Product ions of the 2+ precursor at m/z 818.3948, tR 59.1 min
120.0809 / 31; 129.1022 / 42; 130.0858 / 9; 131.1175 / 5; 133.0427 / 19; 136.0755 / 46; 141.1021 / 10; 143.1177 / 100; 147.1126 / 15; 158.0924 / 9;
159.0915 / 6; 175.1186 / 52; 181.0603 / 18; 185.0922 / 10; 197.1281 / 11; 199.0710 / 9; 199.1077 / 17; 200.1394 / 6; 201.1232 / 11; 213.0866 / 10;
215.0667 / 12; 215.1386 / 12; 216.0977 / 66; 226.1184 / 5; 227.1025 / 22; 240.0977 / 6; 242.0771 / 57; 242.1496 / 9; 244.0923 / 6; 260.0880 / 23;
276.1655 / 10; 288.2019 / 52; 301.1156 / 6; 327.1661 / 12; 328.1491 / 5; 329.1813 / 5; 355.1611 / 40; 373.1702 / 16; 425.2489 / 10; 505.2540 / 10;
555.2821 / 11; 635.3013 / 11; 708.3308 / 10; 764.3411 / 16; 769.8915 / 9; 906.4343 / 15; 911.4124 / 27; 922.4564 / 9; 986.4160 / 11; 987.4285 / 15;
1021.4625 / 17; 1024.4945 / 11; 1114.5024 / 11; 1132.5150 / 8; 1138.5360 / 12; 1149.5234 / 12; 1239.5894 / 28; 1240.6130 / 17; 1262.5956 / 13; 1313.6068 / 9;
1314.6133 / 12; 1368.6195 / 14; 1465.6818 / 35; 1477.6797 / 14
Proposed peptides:
- [Carbamidomethyl]-LPETNLFETEETR: strong, 90%
Precursor error: -2.3 ppm | Matched intensity: 31% | Neutral mass: 1634.775 Da
Ion assignments: y1+ (175.1186), y2+ (276.1655), y5+ (635.3013), y6+ (764.3411), y7+ (911.4124), y8+ (1024.4945), y9+ (1138.5360), y10+ (1239.5894), y11+ (1368.6195), y12+ (1465.6818), y1-NH3+ (158.0924), a1+ (143.1177), int(PET) (328.1491), int(TNL) (329.1813), immonium F (120.0809)

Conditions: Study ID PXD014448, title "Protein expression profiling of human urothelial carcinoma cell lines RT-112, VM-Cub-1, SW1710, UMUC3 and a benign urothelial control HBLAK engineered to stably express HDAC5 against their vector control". Species of origin: Homo sapiens. Conditions of this sample: strain: UM-UC-3; material: cultured cells; genotype: empty vector control; health: urothelial carcinoma; medium: DMEM GlutaMAX with 10% fetal calf serum. The digest was prepared with trypsin. Instrument: Q Exactive (fragmentation by HCD).